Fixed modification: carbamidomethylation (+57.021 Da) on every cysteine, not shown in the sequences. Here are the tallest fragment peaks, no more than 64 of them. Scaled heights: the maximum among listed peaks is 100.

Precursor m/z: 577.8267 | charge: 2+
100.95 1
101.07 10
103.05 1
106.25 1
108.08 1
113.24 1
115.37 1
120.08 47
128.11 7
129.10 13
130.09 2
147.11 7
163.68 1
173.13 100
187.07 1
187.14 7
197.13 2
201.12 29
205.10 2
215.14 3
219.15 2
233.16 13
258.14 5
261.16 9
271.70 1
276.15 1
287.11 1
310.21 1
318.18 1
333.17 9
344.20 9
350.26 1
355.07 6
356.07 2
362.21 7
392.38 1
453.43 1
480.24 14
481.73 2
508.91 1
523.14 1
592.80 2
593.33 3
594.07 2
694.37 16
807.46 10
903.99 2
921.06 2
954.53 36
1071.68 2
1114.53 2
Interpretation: TVFLTLFGEK (confidence 99%)
Formula: C56H87N11O15 | Precursor mass error: +0.5 ppm | Matched intensity: 86% | Bonds covered: 8 of 9 | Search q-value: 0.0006 | Observed mass: 1153.639 Da | Cleavage: one end was not made by the enzyme | Order not fixed by the main ion series: T1-V2
Peak annotations:
120.08: immonium F
129.10: y1-H2O
130.09: y1-NH3
147.11: y1
173.13: a2
187.07: GE internal
187.14: LT-CO internal
197.13: LT-H2O internal
201.12: b2
205.10: FG internal
215.14: LT internal
233.16: FL-CO internal
258.14: y2-H2O
261.16: FL internal
276.15: y2
318.18: LFG internal
333.17: y3
344.20: FLT-H2O internal
362.21: FLT internal
480.24: y4
593.33: y5
694.37: y6
807.46: y7
954.53: y8

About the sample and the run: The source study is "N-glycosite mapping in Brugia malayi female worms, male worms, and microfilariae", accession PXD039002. The analysed material came from Brugia malayi. Sample conditions: material: whole worms; time: adult female; treatment: PNGase F deglycosylation in 18O water; extract: total tryptic peptides (no enrichment). Cleaved with trypsin. Fragmentation by HCD; spectra measured on Q Exactive.